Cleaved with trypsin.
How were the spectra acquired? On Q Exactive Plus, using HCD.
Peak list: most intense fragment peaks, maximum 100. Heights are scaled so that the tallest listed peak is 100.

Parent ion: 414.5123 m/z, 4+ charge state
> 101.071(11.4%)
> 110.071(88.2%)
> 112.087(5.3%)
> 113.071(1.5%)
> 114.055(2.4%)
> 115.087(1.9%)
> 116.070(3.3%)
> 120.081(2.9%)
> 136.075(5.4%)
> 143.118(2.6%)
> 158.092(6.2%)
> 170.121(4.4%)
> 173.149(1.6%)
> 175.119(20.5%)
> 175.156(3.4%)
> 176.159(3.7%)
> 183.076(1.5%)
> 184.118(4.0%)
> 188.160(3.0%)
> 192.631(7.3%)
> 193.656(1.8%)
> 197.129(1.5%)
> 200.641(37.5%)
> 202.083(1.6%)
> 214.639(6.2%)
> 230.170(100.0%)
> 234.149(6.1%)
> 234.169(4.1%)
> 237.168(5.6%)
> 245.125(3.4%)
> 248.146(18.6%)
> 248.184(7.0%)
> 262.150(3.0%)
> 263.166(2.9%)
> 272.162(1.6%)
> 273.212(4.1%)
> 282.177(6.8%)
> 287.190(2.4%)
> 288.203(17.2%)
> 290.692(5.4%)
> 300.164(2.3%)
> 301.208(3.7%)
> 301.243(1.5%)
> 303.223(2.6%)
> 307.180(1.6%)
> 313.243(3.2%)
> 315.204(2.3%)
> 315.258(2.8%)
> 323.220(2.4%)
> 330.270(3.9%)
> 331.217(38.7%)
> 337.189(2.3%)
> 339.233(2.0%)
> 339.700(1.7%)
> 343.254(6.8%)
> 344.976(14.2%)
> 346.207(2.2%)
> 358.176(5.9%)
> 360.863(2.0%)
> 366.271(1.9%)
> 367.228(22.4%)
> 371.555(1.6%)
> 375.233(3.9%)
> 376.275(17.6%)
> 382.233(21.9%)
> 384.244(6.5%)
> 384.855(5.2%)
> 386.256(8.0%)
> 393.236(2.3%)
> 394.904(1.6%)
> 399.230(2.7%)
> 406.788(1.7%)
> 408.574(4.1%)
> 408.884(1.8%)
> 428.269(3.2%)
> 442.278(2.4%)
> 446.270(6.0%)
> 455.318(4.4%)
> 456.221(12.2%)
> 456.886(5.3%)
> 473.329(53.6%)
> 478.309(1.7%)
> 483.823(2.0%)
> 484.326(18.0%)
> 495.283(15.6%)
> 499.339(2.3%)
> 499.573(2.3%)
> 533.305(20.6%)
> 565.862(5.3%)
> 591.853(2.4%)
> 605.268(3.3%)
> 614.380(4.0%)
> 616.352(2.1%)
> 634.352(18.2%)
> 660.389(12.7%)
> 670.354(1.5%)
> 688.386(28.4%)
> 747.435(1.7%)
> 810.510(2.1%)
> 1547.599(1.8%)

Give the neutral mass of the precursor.
1654.020 Da, from (m/z − 1.00728) × 4.

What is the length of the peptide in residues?
It contains 8 residues.

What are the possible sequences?
#1 (tmt)-TPPYHK(tmt)PK(tmt) - secure

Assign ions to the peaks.
y1 376.275, y2 473.329, y2^2 237.168, y4^2 484.326, y4^3 323.220, y5^2 565.862, y6^2 614.380, y7^3 442.278, b1 331.217, b2 428.269, b4 688.386, b6^2 591.853, b6^3 394.904, y2-18 455.318, a1 303.223, a4 660.389, int. PPY 358.176, imm H 110.071, imm Y 136.075, intact tag 230.170

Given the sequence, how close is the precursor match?
The error is +1.6 ppm, given a calculated m/z of 414.5117.